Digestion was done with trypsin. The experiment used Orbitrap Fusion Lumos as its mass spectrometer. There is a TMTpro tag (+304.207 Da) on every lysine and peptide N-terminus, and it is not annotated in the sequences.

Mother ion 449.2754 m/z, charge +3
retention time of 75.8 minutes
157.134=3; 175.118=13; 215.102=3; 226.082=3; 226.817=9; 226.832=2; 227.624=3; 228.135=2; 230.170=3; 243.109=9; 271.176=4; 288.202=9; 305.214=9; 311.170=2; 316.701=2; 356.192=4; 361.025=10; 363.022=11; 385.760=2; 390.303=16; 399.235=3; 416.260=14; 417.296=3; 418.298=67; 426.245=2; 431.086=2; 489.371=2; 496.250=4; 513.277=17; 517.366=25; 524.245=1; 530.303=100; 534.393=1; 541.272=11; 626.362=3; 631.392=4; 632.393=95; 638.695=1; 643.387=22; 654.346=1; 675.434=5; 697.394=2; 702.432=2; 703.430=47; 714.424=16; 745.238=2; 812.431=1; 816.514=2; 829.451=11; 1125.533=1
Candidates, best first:
* LVDAINQLR - 99%
Mods: only the fixed ones
Formula: C53[13C]7H105N15[15N]2O17
Bonds covered: 8 of 8
Measured neutral mass: 1344.804 Da
What each peak is: y(1) (175.118), y(2) (288.202), y(3) (416.260), y(4) (530.303), y(5) (643.387), y(6) (714.424), y(7) (829.451), b(1) (418.298), b(2) (517.366), b(3) (632.393), b(4) (703.430), b(5) (816.514), y(2)-NH3 (271.176), y(3)-NH3 (399.235), y(4)-NH3 (513.277), y(5)-NH3 (626.362), y(6)-NH3 (697.394), y(7)-NH3 (812.431), a(1) (390.303), a(2) (489.371), a(4) (675.434), VD internal (215.102), IN internal (228.135), NQ internal (243.109), INQ internal (356.192), tag ion (305.214)